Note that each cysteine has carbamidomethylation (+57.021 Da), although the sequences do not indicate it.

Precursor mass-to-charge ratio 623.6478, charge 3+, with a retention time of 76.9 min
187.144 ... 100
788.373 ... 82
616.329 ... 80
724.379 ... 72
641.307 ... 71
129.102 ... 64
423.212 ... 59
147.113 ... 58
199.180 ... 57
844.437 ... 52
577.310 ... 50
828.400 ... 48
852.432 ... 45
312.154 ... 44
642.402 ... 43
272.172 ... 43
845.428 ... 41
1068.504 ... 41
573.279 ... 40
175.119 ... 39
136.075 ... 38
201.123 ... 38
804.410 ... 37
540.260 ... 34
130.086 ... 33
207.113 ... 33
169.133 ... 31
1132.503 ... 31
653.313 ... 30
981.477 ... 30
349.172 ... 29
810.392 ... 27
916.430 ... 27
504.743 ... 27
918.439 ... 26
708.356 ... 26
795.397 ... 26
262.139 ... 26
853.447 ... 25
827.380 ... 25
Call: KGCNLPGTPVDLPAVSDK as its M+1 isotope
Match confidence: 45%
Annotation: 147.113 is y1, 262.139 is y2, 349.172 is y3, 616.329 is y6, 844.437 is y8, 573.279 is b5, 828.400 is b8, 129.102 is y1-H2O, 130.086 is y1-NH3, 810.392 is b8-H2O, 795.397 is b16-NH3++, 312.154 is internal PVD

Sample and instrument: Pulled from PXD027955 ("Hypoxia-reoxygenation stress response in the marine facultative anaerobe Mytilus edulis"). The sample material stems from Mytilus edulis. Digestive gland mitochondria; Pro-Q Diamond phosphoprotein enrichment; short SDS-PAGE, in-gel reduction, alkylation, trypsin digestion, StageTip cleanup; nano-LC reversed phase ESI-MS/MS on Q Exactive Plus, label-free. Experimental condition: material: digestive gland mitochondria; extract: phosphoprotein enrichment; treatment: normoxic control. Digestion protease: trypsin.